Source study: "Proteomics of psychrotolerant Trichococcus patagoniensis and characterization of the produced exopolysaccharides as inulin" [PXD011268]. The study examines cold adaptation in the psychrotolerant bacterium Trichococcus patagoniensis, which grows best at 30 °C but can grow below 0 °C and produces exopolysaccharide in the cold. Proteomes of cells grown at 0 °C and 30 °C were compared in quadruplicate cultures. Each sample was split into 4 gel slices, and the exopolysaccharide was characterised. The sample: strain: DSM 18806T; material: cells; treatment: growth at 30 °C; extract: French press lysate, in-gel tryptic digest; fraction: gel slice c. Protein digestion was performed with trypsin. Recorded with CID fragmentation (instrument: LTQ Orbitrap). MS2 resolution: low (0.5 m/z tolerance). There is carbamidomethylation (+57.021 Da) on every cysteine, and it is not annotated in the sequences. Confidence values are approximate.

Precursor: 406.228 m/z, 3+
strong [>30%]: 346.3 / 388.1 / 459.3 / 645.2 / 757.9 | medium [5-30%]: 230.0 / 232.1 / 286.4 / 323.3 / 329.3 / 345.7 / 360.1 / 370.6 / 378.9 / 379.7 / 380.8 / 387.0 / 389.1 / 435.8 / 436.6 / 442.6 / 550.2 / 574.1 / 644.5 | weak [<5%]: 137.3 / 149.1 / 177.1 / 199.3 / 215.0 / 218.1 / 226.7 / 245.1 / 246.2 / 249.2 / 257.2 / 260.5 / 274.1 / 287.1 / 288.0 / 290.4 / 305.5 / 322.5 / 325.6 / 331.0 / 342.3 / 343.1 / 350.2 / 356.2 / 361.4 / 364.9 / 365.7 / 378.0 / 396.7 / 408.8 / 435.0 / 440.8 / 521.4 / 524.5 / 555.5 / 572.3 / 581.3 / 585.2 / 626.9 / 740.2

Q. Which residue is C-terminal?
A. Arginine, i.e. R.

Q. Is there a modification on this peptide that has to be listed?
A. Yes, the peptide is modified: oxidation on M1.

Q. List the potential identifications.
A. M(ox)AILEAILNGR
Est. probability: 0.99
Also possible: nothing close

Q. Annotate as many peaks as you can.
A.
| m/z | ion |
|---|---|
| 645.2 | b6 |
| 459.3 | y4 |
| 346.3 | y3 |
| 379.7 | b7²⁺ |
| 370.6 | b7-H2O²⁺ |
| 286.4 | y5²⁺ |
| 232.1 | y2 |
| 574.1 | b5 |
| 572.3 | y5 |

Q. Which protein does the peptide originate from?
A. Aspartate carbamoyltransferase (pyrB, A0A2T5IL26), residues 299 to 309.

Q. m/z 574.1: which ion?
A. m/z 574.1 is b5: the first 5 residues (MAILE), charge 1+.